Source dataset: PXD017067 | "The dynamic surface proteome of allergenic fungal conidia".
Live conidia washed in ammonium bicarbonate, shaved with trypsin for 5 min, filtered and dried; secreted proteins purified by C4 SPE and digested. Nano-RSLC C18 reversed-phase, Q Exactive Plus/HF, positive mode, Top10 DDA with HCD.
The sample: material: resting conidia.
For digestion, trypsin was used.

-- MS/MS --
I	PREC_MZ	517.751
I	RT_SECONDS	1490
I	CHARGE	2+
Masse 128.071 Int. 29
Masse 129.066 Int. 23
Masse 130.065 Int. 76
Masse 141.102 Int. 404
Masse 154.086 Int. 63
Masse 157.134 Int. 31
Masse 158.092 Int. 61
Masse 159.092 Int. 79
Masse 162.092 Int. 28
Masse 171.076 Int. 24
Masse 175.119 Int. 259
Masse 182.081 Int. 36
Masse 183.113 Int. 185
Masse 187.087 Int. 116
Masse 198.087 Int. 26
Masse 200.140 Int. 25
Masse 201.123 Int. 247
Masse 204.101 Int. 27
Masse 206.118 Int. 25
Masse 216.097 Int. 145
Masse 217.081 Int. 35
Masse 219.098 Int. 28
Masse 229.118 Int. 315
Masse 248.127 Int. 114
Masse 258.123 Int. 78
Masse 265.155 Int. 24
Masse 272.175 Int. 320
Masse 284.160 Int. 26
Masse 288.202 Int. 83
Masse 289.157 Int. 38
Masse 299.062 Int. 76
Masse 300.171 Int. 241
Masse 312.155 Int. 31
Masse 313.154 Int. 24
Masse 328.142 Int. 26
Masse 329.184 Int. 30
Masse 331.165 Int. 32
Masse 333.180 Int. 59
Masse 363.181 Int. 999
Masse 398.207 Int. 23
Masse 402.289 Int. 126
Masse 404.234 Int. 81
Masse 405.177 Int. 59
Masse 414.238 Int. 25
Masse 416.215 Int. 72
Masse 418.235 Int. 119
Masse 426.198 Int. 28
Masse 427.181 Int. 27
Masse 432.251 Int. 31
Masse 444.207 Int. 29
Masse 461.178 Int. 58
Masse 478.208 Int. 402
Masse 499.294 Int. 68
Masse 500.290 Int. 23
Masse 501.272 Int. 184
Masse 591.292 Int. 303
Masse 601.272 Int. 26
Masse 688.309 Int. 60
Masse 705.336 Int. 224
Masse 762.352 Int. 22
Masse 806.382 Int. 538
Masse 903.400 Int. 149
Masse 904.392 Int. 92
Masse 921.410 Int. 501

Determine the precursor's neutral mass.
Using (m/z − 1.00728) × 2, the mass is 1033.487 Da.

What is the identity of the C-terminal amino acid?
R (arginine).

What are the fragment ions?
y1 at 175.119; y3 at 363.181; y4 at 478.208; y5 at 591.292; y6 at 705.336; y7 at 806.382; y8 at 921.410; b2 at 229.118; b4 at 444.207; y1-NH3 at 158.092; y4-NH3 at 461.178; y6-NH3 at 688.309; y8-H2O at 903.400; b3-H2O at 312.155; b4-H2O at 426.198; b4-NH3 at 427.181; a2 at 201.123; a4 at 416.215; internal TN-H2O at 198.087; internal TN at 216.097; internal DT at 217.081; internal TNI at 329.184

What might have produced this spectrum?
IDTNIDGMR
P(correct): 99%
Runners-up: none close